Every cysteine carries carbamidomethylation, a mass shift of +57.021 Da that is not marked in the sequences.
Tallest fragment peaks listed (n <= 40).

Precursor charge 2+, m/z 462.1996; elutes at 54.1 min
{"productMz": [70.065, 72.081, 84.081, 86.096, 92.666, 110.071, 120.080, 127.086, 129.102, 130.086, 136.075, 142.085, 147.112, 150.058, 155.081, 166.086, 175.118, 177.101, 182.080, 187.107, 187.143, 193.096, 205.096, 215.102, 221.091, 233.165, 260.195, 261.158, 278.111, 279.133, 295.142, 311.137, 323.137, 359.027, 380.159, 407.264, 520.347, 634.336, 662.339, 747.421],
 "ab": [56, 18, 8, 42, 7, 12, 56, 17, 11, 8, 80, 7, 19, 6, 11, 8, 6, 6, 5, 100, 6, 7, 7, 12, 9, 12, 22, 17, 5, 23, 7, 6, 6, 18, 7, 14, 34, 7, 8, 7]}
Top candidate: unidentified

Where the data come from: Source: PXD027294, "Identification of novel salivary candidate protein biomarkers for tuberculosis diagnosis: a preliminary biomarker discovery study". The analysed material came from Homo sapiens. Experimental condition: material: saliva. The enzyme used for digestion was trypsin. Peptides were fragmented with HCD and the spectra were recorded on Q Exactive.